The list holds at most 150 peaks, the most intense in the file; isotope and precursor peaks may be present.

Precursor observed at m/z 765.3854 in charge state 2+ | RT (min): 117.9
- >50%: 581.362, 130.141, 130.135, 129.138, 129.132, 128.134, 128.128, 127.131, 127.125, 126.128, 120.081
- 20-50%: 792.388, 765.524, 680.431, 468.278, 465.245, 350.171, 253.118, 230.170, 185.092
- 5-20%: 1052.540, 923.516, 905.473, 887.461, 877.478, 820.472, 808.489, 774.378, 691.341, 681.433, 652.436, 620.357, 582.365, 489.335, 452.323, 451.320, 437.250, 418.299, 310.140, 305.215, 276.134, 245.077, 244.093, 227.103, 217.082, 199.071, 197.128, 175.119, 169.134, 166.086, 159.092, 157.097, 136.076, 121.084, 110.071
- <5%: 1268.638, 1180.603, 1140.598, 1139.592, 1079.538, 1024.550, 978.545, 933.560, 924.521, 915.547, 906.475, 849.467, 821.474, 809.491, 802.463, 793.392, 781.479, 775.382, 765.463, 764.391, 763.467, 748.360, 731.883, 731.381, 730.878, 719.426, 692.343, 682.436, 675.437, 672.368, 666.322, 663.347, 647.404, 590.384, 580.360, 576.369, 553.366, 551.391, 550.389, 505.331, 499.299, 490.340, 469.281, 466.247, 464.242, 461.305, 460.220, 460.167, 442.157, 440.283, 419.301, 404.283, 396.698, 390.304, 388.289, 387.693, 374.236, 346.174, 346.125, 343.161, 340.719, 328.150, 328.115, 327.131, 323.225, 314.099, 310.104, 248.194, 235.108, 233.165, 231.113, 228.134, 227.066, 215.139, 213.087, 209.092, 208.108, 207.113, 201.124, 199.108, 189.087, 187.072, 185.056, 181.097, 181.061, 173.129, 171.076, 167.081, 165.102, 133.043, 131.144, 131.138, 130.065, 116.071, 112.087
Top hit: [TMTpro]-C[Carbamidomethyl]PETLFQPSF
Confidence in the match: 99%
Formula: C64[13C]7H105N13[15N]2O20S; Matched intensity: 62%; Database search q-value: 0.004; Order not fixed by the main ion series: P2-E3
Marked peaks: 120.081 is F immonium | 121.084 is F immonium M+1 | 126.128 is tag reporter | 127.125 is tag reporter | 127.131 is tag reporter | 128.128 is tag reporter | 128.134 is tag reporter | 129.132 is tag reporter | 129.138 is tag reporter | 130.135 is tag reporter | 130.141 is tag reporter | 131.138 is tag reporter | 131.144 is tag reporter | 133.043 is C(cam) immonium | 166.086 is y1 | 235.108 is y2-H2O | 253.118 is y2 | 305.215 is tag ion | 310.140 is internal PET-H2O | 328.150 is internal PET | 350.171 is y3 | 437.250 is a1 | 460.220 is y4-H2O | 465.245 is b1 | 466.247 is b1 M+1 | 663.347 is a3 | 691.341 is b3 | 692.343 is b3 M+1 | 764.391 is a4 | 774.378 is b4-H2O | 775.382 is b4-H2O M+1 | 792.388 is b4 | 793.392 is b4 M+1 | 877.478 is a5 | 887.461 is b5-H2O | 905.473 is b5 | 906.475 is b5 M+1 | 1024.550 is a6 | 1052.540 is b6 | 1180.603 is b7

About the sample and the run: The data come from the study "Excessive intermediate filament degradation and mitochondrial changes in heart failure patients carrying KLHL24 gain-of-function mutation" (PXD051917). The sample is from Homo sapiens. The protein sample was treated with trypsin for digestion. Which instrument and fragmentation? Orbitrap Exploris 480 and HCD.